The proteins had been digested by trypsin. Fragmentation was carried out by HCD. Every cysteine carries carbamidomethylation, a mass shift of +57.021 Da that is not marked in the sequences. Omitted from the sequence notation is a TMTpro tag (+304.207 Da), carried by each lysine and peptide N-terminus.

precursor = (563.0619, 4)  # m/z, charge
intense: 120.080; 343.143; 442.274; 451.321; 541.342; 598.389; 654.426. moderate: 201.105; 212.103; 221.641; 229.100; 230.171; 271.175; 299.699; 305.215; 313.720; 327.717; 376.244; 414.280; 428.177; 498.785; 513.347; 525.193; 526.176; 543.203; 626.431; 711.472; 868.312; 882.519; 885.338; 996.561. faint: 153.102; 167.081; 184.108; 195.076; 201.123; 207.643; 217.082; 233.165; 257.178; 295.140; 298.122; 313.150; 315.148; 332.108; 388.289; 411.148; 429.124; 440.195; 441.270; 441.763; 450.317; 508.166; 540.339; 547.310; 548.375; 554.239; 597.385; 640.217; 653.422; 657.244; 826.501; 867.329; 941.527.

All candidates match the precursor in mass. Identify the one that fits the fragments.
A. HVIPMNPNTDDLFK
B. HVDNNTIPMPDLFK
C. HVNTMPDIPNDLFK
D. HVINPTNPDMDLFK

(A)

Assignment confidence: very high, 99%
Peaks accounted for: 120.080 -> F immonium, 184.108 -> int NP-28, 201.105 -> int PM-28, 212.103 -> int NP, 217.082 -> int TD, 221.641 -> b1^2+, 229.100 -> int PM, 271.175 -> b2^2+, 295.140 -> int PNT-18, 299.699 -> y2^2+, 305.215 -> cleaved tag, 313.150 -> int PNT, 327.717 -> b3^2+, 332.108 -> int TDD, 343.143 -> int PMN, 376.244 -> b4^2+, 414.280 -> a1, 428.177 -> int PNTD, 440.195 -> int PMNP, 441.763 -> b5^2+, 442.274 -> b1, 451.321 -> y1, 498.785 -> b6^2+, 513.347 -> a2, 541.342 -> b2, 543.203 -> int PNTDD, 547.310 -> b7^2+, 554.239 -> int PMNPN, 598.389 -> y2, 626.431 -> a3, 654.426 -> b3, 711.472 -> y3, 826.501 -> y4, 882.519 -> b5, 941.527 -> y5, 996.561 -> b6